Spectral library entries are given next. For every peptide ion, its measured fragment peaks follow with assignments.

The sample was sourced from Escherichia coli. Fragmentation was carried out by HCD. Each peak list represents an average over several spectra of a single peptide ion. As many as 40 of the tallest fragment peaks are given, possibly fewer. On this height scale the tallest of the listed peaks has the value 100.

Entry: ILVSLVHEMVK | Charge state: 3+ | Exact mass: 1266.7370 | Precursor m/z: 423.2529
M/Z | RelativeIntensity | Ion
120.081 | 53.3 | 
129.102 | 64.0 | y1-H2O
130.066 | 29.2 | 
130.087 | 46.1 | y1-NH3
136.076 | 30.9 | 
143.118 | 11.0 | 
147.113 | 54.5 | y1
157.134 | 14.7 | 
159.113 | 16.2 | int VS-CO
173.129 | 41.2 | int SL-CO
175.119 | 38.0 | 
185.165 | 69.5 | int LV-CO
187.108 | 21.5 | int VS
197.129 | 14.7 | 
199.181 | 100.0 | a2
201.123 | 34.4 | int SL
213.160 | 23.4 | int LV
227.176 | 29.4 | b2
237.135 | 12.8 | int VH
246.181 | 15.1 | y2
267.109 | 21.4 | int HE
282.181 | 27.0 | 
288.203 | 16.3 | 
322.164 | 12.3 | y5^2
366.178 | 17.4 | int VHE
371.700 | 12.2 | y6^2
377.222 | 14.3 | y3
380.139 | 12.5 | int HEM-H2O
398.150 | 14.5 | int HEM
428.242 | 9.4 | y7^2
437.252 | 10.4 | int SLVH
471.758 | 23.9 | y8^2
506.264 | 18.9 | y4
566.294 | 24.2 | 
596.286 | 11.4 | 
643.324 | 49.6 | y5
697.334 | 19.2 | 
742.391 | 33.6 | y6
855.477 | 14.2 | y7
942.510 | 39.3 | y8
$$$$
Reliability: 99%

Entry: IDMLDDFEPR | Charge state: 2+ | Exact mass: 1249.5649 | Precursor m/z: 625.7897
M/Z | RelativeIntensity | Ion
101.072 | 8.1 | 
104.053 | 83.4 | immonium M
110.072 | 13.8 | 
116.071 | 7.3 | 
120.081 | 37.6 | immonium F
129.103 | 22.8 | 
136.076 | 33.0 | 
147.113 | 10.1 | 
155.082 | 7.7 | 
157.134 | 8.0 | 
159.092 | 11.8 | 
169.134 | 11.0 | 
172.116 | 6.9 | 
175.119 | 27.3 | y1
183.113 | 19.2 | 
183.149 | 13.6 | 
197.129 | 9.8 | 
200.103 | 24.0 | 
200.139 | 7.2 | 
201.124 | 43.2 | a2
211.144 | 19.4 | 
213.087 | 9.0 | 
215.139 | 7.8 | 
217.137 | 36.7 | int ML-CO
219.080 | 10.7 | int DM-CO
226.119 | 23.8 | 
229.119 | 85.6 | b2
245.133 | 11.2 | int ML
247.075 | 12.5 | int DM
255.145 | 26.3 | y2-NH3
263.103 | 9.1 | int DF
266.150 | 8.3 | 
272.172 | 99.2 | y2
401.216 | 7.3 | y3
548.284 | 55.7 | y4
663.310 | 47.5 | y5
778.337 | 100.0 | y6
891.421 | 60.2 | y7
1022.462 | 49.8 | y8
1137.489 | 48.8 | y9
$$$$
Reliability: 99%